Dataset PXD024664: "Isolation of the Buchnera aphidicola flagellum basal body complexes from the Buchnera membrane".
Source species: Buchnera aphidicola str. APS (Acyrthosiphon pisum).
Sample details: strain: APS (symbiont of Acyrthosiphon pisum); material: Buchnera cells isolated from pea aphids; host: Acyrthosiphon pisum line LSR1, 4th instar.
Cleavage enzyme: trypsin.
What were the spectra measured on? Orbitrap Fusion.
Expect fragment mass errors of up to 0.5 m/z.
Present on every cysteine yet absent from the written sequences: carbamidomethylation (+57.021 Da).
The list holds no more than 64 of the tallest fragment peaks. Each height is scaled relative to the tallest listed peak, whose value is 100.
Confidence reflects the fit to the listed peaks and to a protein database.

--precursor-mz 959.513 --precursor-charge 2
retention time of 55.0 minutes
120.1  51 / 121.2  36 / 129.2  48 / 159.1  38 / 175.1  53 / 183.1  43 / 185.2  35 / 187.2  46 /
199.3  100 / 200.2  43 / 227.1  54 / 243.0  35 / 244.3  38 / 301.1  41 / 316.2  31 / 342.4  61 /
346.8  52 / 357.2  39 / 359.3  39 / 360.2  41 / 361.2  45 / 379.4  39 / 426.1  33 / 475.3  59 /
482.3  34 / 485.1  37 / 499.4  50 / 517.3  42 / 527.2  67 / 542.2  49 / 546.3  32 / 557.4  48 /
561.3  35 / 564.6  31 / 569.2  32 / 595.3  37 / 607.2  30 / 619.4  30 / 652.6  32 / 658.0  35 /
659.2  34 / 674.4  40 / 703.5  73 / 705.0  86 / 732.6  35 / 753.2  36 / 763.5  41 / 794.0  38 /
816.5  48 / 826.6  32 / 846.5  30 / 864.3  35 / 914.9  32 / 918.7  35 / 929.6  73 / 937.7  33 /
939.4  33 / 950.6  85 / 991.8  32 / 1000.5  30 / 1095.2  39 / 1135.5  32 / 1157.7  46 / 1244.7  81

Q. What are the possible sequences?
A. IIDANFSDILLEVDGGVK - 99%

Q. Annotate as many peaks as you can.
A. 120.1 (F immonium), 129.2 (y1-H2O), 199.3 (a2), 227.1 (b2), 360.2 (y4), 475.3 (y5), 527.2 (b5), 674.4 (b6), 703.5 (y7), 816.5 (y8), 846.5 (y16²⁺), 929.6 (y9), 950.6 (precursor-H2O²⁺), 1157.7 (y11), 1244.7 (y12)

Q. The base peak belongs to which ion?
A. m/z 199.3 is assigned as a2, that is, the first 2 residues (II), charge 1+, minus CO.